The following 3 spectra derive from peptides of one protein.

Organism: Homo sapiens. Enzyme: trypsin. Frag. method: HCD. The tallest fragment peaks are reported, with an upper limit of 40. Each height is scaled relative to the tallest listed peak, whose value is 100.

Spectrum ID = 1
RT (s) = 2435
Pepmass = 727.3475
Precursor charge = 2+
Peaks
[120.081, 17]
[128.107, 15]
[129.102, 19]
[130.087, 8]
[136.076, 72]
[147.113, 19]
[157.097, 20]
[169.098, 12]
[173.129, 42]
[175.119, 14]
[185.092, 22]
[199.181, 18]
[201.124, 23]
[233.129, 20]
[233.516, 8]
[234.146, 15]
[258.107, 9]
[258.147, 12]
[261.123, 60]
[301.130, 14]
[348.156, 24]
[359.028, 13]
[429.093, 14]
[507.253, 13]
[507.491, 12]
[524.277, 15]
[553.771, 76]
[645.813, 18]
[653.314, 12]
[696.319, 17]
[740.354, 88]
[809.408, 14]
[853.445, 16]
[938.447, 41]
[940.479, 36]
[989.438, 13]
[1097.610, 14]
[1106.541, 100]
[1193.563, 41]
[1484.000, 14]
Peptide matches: {"YPSPAELDAYAEK": "99%"}
Fragment assignments: 147.113 (y1), 696.319 (y6), 809.408 (y7), 938.447 (y8), 1106.541 (y10), 553.771 (y10++), 1193.563 (y11), 645.813 (y12++), 261.123 (b2), 348.156 (b3), 129.102 (y1-H2O), 130.087 (y1-NH3), 258.147 (y2-H2O), 740.354 (b7-H2O), 233.129 (a2), 157.097 (PS-CO internal), 169.098 (PA internal), 185.092 (PS internal), 136.076 (immonium Y)

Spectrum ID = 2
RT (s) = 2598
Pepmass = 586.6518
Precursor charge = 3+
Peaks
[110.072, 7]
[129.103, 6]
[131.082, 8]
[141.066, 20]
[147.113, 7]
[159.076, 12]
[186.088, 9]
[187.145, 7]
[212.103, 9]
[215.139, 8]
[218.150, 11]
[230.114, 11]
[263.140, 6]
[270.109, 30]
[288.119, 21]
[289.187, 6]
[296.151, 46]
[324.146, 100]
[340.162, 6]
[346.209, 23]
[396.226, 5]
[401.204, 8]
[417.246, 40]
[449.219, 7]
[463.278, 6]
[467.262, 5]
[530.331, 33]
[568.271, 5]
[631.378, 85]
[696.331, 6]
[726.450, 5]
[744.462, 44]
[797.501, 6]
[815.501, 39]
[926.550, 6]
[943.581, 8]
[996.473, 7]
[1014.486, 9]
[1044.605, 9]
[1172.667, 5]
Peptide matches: {"GTELGQGATQALTLAGAAK": "99%"}
Fragment assignments: 147.113 (y1), 218.150 (y2), 289.187 (y3), 346.209 (y4), 417.246 (y5), 530.331 (y6), 631.378 (y7), 744.462 (y8), 815.501 (y9), 1044.605 (y11), 1172.667 (y13), 159.076 (b2), 288.119 (b3), 401.204 (b4), 1014.486 (b11), 129.103 (y1-H2O), 726.450 (y8-H2O), 463.278 (y10-H2O++), 141.066 (b2-H2O), 270.109 (b3-H2O), 568.271 (b6-H2O), 696.331 (b8-H2O), 996.473 (b11-H2O), 131.082 (a2), 186.088 (GQ internal), 187.145 (LT-CO internal), 212.103 (TQ-H2O internal), 215.139 (LT internal), 230.114 (TQ internal)

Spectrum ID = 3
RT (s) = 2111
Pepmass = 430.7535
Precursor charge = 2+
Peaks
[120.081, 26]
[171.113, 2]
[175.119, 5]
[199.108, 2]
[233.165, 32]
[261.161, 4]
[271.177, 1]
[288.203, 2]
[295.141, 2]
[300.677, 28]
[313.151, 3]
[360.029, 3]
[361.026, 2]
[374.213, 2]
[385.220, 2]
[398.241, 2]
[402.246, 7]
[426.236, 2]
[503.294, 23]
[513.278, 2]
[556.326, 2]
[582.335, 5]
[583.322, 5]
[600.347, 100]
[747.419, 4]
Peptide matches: {"IFPTNIR": "99%"}
Fragment assignments: 175.119 (y1), 288.203 (y2), 402.246 (y3), 503.294 (y4), 600.347 (y5), 300.677 (y5++), 747.419 (y6), 374.213 (y6++), 261.161 (b2), 271.177 (y2-NH3), 385.220 (y3-NH3), 582.335 (y5-H2O), 583.322 (y5-NH3), 233.165 (a2), 171.113 (PT-CO internal), 199.108 (PT internal), 295.141 (PTN-H2O internal), 313.151 (PTN internal), 426.236 (PTNI internal), 120.081 (immonium F)

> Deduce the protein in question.
Protein FAM222A (FAM222A, Q5U5X8).

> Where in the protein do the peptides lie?
YPSPAELDAYAEK (40-52), IFPTNIR (62-68), GTELGQGATQALTLAGAAK (256-274).

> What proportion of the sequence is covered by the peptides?
Covered: 39 of 452 residues = 9%.